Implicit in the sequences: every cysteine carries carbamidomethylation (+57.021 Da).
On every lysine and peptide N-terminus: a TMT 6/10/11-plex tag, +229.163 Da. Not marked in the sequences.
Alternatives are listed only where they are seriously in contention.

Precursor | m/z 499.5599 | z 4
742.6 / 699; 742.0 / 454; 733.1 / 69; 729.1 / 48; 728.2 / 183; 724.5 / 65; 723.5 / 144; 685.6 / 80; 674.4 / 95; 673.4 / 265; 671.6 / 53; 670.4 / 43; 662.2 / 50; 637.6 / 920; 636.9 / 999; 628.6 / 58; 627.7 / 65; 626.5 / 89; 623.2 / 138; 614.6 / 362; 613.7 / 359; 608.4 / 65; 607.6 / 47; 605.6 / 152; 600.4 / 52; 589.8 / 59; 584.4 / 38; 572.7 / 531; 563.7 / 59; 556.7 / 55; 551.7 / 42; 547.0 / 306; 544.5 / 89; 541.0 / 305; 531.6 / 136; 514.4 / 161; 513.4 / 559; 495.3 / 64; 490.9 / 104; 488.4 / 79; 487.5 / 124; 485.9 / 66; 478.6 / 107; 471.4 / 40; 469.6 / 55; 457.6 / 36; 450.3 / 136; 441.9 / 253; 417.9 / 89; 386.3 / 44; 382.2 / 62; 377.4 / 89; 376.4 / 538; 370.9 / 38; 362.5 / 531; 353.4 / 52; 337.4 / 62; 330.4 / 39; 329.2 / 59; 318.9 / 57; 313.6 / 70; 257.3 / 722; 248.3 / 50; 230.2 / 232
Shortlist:
  VSQELKEPLHK (confidence 99%)
Elemental formula: C82[13C]12H158N19[15N]3O24
Calculated monoisotopic mass: 1994.2133 Da
Explained intensity: 54%
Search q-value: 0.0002
Protein's organism: Homo sapiens
Neutral mass: 1994.210 Da
Order taken from the database: S2-Q3
What each peak is:
y1 376.4
y2 513.4
y2 2+ 257.3
y3 626.5
y4 723.5
y4 2+ 362.5
y6 2+ 605.6
y7 3+ 441.9
b1 329.2
b3 544.5
b4 673.4
b6 2+ 572.7
b7 2+ 636.9
b8 2+ 685.6
b9 2+ 742.0
b10 3+ 541.0
y5-H2O 2+ 417.9
y1 isotope 377.4
y2 isotope 514.4
b4 isotope 674.4
y4 isotope 724.5

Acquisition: Organism of origin: Homo sapiens. Digested with trypsin. The spectra come from Orbitrap Fusion Lumos, and fragmentation was by CID. Fragment masses are of low resolution, good to about 0.5 m/z.